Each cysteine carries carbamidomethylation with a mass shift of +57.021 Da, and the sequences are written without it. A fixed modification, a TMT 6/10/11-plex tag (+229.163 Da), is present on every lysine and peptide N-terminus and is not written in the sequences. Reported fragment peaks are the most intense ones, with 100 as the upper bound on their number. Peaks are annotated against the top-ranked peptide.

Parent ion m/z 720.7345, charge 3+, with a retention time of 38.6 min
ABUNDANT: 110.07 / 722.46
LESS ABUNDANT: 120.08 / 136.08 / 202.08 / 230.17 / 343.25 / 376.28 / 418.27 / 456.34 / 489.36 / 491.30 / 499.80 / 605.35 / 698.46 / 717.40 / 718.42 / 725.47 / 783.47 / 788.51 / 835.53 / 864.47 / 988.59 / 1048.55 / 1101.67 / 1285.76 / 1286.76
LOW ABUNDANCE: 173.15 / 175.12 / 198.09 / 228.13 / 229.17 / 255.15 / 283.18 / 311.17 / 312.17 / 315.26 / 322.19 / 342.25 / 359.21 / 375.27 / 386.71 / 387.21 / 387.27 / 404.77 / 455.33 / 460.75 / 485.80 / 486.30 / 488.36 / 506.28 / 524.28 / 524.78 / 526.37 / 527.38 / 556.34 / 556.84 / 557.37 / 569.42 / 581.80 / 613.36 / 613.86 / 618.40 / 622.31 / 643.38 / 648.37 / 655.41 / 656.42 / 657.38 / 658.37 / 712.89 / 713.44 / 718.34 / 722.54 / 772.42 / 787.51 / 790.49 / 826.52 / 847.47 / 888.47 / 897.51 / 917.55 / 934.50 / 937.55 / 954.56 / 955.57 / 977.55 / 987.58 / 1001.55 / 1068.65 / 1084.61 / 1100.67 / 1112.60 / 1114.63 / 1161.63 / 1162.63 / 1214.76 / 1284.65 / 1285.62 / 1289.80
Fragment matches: 175.12: y1, 387.27: y3, 557.37: y5, 783.47: y7, 897.51: y8, 1112.60: y10, 717.40: b5, 864.47: b6, 977.55: b7, 120.08: imm F, 230.17: cleaved tag
Ranking:
- GITTDFLASQNPEAVVIR 0.90
Modified residues: only the fixed ones
Molecular formula: C93[13C]4H159N24[15N]O30
Monoisotopic mass: 2159.1789 Da
Matched intensity: 14%
From protein: Adenylosuccinate synthetase (purA, A0A411DS44)
Protein positions: 18-35

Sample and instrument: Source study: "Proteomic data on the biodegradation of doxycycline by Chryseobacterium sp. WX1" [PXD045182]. Species: Chryseobacterium sp. P567. Sample conditions: strain: WX1; material: cells; time: 24 h; medium: doxycycline degradation medium. Proteins were subjected to digestion with trypsin. Instrument: Orbitrap Exploris 480 (fragmentation by HCD).